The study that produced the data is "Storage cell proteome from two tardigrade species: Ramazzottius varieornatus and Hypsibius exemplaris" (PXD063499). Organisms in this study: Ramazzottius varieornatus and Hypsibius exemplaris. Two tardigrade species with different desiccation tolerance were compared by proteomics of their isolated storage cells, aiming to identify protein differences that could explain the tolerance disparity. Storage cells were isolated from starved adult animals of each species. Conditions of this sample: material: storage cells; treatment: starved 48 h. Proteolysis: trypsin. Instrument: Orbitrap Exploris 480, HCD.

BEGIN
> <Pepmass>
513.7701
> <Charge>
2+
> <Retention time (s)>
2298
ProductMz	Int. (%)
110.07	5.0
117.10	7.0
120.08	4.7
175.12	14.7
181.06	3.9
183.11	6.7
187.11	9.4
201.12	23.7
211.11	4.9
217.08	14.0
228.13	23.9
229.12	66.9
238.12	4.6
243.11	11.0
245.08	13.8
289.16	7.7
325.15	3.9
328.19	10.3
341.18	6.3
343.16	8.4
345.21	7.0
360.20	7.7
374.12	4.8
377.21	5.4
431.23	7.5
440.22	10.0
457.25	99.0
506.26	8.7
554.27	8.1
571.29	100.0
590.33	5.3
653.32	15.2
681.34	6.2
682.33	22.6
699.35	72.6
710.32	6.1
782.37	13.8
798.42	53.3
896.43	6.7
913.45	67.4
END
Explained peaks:
175.12 → y1 +R
289.16 → y2 +N
360.20 → y3 +A
457.25 → y4 +P
571.29 → y5 +N
699.35 → y6 +Q
798.42 → y7 +V
913.45 → y8 +D
229.12 → b2 +ID
328.19 → b3 +V
440.22 → y4-NH3
554.27 → y5-NH3
682.33 → y6-NH3
896.43 → y8-NH3
211.11 → b2-H2O
201.12 → a2
228.13 → int VQ
243.11 → int QN
343.16 → int DVQ
Candidates, best first:
1. IDVQNPANR: 0.99
Modifications: none | Calculated monoisotopic mass: 1025.5254 Da | Precursor error: +0.2 ppm | Matched intensity: 80% | Backbone bonds with an ion: 8 of 8 | Protein match: Vitellogenin (RvY_01318-1, A0A1D1UN12) | Protein's organism: Ramazzottius varieornatus